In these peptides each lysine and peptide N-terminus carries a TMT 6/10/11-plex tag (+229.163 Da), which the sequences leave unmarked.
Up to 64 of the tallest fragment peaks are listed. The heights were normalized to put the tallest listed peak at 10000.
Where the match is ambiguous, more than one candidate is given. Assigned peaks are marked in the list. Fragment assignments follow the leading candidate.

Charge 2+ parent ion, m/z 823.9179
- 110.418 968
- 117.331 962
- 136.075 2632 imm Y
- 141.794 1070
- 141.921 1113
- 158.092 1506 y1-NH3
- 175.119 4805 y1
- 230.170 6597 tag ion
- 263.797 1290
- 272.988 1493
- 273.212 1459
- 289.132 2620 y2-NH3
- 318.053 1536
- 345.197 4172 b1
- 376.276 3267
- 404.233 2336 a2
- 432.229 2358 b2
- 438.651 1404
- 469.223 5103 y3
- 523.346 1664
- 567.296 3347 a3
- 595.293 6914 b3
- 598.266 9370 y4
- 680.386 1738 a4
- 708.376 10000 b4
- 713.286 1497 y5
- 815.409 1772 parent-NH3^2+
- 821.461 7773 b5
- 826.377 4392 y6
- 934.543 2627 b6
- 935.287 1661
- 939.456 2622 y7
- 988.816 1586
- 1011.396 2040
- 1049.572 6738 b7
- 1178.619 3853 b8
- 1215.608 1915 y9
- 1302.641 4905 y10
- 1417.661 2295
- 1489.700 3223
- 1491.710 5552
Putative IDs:
  DSYLILDEYMR (confidence 0.99)
PTMs: only the fixed ones
Formula: C71[13C]4H116N15[15N]O23S
Calculated monoisotopic mass: 1645.8224 Da
Mass error: -0.7 ppm
Backbone bonds with an ion: 9 of 10
Protein: S-adenosylmethionine-dependent nucleotide dehydratase RSAD2 (RSAD2, A0A8C0Q416)
Location: 299-309
Precursor neutral mass: 1645.821 Da
Order not fixed by the main ion series: Y9-M10

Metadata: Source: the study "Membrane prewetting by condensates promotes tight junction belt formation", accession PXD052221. Material from Canis lupus familiaris was analysed. Experimental condition: strain: MDCK-II. Proteins were subjected to digestion with trypsin. MS/MS acquired on Orbitrap Fusion Lumos.